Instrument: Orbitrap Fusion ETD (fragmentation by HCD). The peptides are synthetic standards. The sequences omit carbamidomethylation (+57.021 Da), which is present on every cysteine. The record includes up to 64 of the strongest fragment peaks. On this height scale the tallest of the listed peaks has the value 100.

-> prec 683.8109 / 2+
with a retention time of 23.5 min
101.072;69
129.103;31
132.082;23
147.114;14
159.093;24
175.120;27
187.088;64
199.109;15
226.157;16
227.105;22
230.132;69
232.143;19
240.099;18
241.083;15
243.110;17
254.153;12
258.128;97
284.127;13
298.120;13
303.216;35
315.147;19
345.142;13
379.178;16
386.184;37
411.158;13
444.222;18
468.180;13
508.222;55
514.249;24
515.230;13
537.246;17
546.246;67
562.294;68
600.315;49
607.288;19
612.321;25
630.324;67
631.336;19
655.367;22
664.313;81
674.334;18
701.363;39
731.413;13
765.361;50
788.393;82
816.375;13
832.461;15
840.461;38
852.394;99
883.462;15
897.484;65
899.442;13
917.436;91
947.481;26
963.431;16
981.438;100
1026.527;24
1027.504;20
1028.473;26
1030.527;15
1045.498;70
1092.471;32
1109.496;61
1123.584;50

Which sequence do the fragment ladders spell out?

With a charge of 2+, the precursor at m/z 683.8109 amounts to 1365.607 Da as a neutral molecule.

y ions in order from the C-terminus, measured from water plus a proton (19.018):
y1 175.120: +156.102 = R
y2 232.143: +57.023 = G
y3 379.178: +147.035 = M(+15.99)
y4 508.222: +129.044 = E
y5 607.288: +99.066 = V
y6 664.313: +57.025 = G
y7 765.361: +101.048 = T
y8 852.394: +87.033 = S
y9 981.438: +129.044 = E
y10 1109.496: +128.058 = Q
Delta mass, final y ion to intact peptide (MH+): 257.12 = tentatively A + W, or E + K, or E + Q, order unknown

For the b series, read from the N-terminus and start from a proton (1.007):
b2 258.128: +257.121 = tentatively A + W, or E + K, or E + Q, order unknown
b3 386.184: +128.056 = Q
b4 515.230: +129.046 = E

What the steps support is (257.121 Da)QESTGVEM(+15.99)GR; they leave the rest open.

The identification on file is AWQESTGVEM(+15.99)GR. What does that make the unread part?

Gap 257.121 -> AW (257.116)
Whole peptide: calculated 1365.598 Da, measured 1365.607.

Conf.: 0.99
Peak labels:
101.07  immonium Q
159.09  immonium W
175.12  y1
230.13  a2
232.14  y2
258.13  b2
345.14  internal-QES
379.18  y3
386.18  b3
444.22  y4-CH4SO
508.22  y4
515.23  b4
546.25  y10-H2O²⁺
600.32  y6-CH4SO
607.29  y5
664.31  y6
701.36  y7-CH4SO
765.36  y7
788.39  y8-CH4SO
852.39  y8
917.44  y9-CH4SO
963.43  y9-H2O
981.44  y9
1045.50  y10-CH4SO
1092.47  y10-NH3
1109.50  y10